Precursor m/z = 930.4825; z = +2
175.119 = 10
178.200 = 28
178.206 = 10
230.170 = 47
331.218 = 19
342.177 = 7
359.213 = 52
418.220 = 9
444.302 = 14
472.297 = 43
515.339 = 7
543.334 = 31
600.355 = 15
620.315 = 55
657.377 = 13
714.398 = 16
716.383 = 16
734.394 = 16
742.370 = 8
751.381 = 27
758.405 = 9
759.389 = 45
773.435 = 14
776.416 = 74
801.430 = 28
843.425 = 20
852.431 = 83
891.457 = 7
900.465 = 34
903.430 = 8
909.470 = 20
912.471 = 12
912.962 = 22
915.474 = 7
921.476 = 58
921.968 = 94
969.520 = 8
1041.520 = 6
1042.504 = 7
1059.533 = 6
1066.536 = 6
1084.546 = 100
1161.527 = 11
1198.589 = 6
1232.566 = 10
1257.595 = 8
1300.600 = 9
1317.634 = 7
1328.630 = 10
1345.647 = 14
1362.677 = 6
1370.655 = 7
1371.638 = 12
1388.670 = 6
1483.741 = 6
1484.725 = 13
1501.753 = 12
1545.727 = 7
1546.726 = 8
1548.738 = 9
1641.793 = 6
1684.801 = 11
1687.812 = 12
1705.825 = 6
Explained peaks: 175.12 y1, 230.17 whole tag, 331.22 a1, 342.18 y3-NH3, 359.21 b1, 418.22 int GGFR, 444.30 a2, 472.30 b2, 515.34 a3, 543.33 b3, 600.36 b4, 657.38 b5, 714.40 b6, 751.38 b14++, 758.41 y7-H2O, 759.39 y7-NH3, 773.44 a7, 776.42 y7, 801.43 b7, 843.43 b16++, 921.48 precursor-H2O++, 921.97 precursor-NH3++, 969.52 b9, 1041.52 y10-H2O, 1042.50 y10-NH3, 1059.53 y10, 1066.54 b10-H2O, 1084.55 b10, 1198.59 b12, 1300.60 y14-NH3, 1317.63 y14, 1345.65 b13, 1370.66 y15-H2O, 1371.64 y15-NH3, 1388.67 y15, 1483.74 b14-H2O, 1484.73 b14-NH3, 1501.75 b14
Putative IDs:
  (+229.16)-ELAGGGSPADGGFRPSR | 99%
Formula: C76[13C]4H127N24[15N]O26; Calculated monoisotopic mass: 1858.9489 Da; Precursor mass error: +0.9 ppm; Share of listed intensity explained: 67%; Bonds covered: 13 of 16; Residues the ladder does not order: P8-A9, P15-S16

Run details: The sample was taken from Mus musculus. Sample conditions: run type: fraction series; material: liver; genotype: Hlcs floxed; time: 24 h fasted; tmt mix: eGFP-injected control and iCre-injected Hlcs liver knockout; fraction: 19. Digestion was done with trypsin. Fragmentation was carried out by HCD, with Orbitrap Fusion Lumos as the instrument.